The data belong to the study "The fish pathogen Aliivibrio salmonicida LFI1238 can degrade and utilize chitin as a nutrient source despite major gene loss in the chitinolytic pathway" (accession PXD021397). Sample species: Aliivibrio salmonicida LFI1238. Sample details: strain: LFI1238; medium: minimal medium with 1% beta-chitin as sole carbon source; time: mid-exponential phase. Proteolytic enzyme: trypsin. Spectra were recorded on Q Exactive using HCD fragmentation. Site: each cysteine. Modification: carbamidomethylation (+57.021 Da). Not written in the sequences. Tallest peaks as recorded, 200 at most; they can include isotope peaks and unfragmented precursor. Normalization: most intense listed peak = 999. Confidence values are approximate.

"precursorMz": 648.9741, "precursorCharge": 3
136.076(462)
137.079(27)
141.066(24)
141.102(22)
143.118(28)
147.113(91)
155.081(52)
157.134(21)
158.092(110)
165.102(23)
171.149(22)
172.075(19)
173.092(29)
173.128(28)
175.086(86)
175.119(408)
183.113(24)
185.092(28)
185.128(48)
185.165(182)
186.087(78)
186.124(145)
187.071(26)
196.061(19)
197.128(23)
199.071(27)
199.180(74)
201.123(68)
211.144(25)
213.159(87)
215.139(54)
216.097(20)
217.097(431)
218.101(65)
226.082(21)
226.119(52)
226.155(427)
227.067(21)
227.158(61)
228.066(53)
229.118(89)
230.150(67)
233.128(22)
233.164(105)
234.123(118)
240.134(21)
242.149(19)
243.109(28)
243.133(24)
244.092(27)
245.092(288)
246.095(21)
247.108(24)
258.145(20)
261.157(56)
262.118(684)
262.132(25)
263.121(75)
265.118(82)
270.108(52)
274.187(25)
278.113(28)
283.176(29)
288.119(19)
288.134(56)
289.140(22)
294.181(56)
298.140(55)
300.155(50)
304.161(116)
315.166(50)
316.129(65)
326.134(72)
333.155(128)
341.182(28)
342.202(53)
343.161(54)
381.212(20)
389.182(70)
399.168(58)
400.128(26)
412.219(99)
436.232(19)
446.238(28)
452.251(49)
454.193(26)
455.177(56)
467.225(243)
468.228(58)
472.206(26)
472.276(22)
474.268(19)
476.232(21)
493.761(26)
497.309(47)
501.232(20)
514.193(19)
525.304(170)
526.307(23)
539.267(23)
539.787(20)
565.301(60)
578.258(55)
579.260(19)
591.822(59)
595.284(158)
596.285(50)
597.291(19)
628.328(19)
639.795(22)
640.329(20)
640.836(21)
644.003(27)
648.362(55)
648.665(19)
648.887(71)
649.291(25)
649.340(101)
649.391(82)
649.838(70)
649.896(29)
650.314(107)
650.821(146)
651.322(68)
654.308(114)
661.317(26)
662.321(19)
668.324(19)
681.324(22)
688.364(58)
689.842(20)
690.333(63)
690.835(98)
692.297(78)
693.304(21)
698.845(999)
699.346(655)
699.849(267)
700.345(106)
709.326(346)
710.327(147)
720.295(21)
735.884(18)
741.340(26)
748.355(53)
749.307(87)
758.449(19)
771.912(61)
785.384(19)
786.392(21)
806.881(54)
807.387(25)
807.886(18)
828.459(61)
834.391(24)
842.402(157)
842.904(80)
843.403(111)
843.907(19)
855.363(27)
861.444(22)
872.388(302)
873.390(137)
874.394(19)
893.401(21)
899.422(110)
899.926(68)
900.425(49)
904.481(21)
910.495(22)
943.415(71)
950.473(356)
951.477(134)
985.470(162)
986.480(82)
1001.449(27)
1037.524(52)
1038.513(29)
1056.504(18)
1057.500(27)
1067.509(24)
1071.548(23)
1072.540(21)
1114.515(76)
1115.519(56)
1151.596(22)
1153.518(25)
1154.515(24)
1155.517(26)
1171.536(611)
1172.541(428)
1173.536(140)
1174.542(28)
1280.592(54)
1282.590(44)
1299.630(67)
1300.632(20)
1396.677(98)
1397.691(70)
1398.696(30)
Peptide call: FNATDPKGELYNQYER
Probability: 99%
PTMs: none
Chemical formula: C86H125N23O29
Calculated monoisotopic mass: 1943.9014 Da
Precursor mass error: -0.5 ppm
Cleavages seen: 14 of 15
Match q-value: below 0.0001
Species: Aliivibrio salmonicida
Measured neutral mass: 1943.900 Da
Stretches of unproven order: T4-D5
Annotation:
175.119  y1
304.161  y2
467.225  y3
595.284  y4
709.326  y5
872.388  y6
985.470  y7
1114.515  y8
1171.536  y9
1299.630  y10
1396.677  y11
698.845  y11 2+
806.881  y13 2+
842.402  y14 2+
899.422  y15 2+
262.118  b2
333.155  b3
158.092  y1-NH3
578.258  y4-NH3
692.297  y5-NH3
855.363  y6-NH3
1153.518  y9-H2O
689.842  y11-H2O 2+
690.333  y11-NH3 2+
245.092  b2-NH3
316.129  b3-NH3
943.415  b9-NH3
472.206  b9-NH3 2+
1056.504  b10-NH3
234.123  a2
155.081  internal AT-H2O
173.092  internal AT
186.087  internal NA
186.124  internal KG
187.071  internal GE
215.139  internal EL-CO
226.155  internal PK
243.109  internal NQ
243.133  internal EL
270.108  internal ATD-H2O
278.113  internal YN
283.176  internal PKG
288.119  internal ATD
300.155  internal GEL
315.166  internal KGE
341.182  internal DPK
412.219  internal PKGE
525.304  internal PKGEL
688.364  internal PKGELY
136.076  Y immonium
137.079  Y immonium isotope
227.158  internal PK isotope
246.095  b2-NH3 isotope
263.121  b2 isotope
468.228  y3 isotope
526.307  internal PKGEL isotope
579.260  y4-NH3 isotope
596.285  y4 isotope
597.291  y4 2nd isotope
690.835  y11-NH3 2+ isotope
693.304  y5-NH3 isotope
699.346  y11 2+ isotope
699.849  y11 2+ 2nd isotope
700.345  y11 2+ 3rd isotope
710.327  y5 isotope
807.387  y13 2+ isotope
807.886  y13 2+ 2nd isotope
842.904  y14 2+ isotope
843.403  y14 2+ 2nd isotope
843.907  y14 2+ 3rd isotope
873.390  y6 isotope
874.394  y6 2nd isotope
899.926  y15 2+ isotope
900.425  y15 2+ 2nd isotope
986.480  y7 isotope
1115.519  y8 isotope
1154.515  y9-H2O isotope
1155.517  y9-H2O 2nd isotope
1172.541  y9 isotope
1173.536  y9 2nd isotope
1174.542  y9 3rd isotope
1300.632  y10 isotope
1397.691  y11 isotope
1398.696  y11 2nd isotope